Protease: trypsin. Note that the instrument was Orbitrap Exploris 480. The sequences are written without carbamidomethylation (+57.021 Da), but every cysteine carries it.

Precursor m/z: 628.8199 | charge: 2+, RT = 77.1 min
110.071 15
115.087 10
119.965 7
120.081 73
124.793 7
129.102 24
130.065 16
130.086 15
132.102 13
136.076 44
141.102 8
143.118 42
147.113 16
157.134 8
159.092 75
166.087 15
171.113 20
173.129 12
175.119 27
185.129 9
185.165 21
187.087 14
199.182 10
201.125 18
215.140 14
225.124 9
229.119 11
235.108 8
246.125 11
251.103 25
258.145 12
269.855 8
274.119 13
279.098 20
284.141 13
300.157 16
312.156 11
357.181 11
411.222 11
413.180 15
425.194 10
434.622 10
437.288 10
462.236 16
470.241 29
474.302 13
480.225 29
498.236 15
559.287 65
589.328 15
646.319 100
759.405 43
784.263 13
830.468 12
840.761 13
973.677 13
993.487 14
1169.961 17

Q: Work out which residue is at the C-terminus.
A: K, lysine.

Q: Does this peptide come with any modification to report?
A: Yes, the peptide is modified: cyclisation to pyroglutamate on the N-terminus.

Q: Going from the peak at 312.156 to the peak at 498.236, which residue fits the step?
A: The spacing of 186.080 matches tryptophan (W), whose residue mass is 186.079.

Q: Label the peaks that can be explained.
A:
* 147.11 = y1 +K
* 462.24 = y3 +WE
* 559.29 = y4 +P
* 646.32 = y5 +S
* 759.41 = y6 +L
* 225.12 = b2 +[Gln->pyro-Glu]-QL
* 312.16 = b3 +S
* 498.24 = b4 +W
* 129.10 = y1-H2O
* 130.09 = y1-NH3
* 258.15 = y2-H2O
* 480.23 = b4-H2O
* 470.24 = a4
* 413.18 = int PWE
* 159.09 = imm(W)

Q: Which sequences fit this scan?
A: [Gln->pyro-Glu]-QLSWLSPWEK, 0.99

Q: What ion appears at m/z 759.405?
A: The ion observed at m/z 759.405 is y6. It represents the last 6 residues (LSPWEK), charge 1+.

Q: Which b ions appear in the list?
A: b2, b3 and b4.

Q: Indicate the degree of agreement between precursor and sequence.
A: The error is +1.2 ppm relative to the theoretical m/z of 628.8191.

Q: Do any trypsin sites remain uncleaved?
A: No missed cleavages.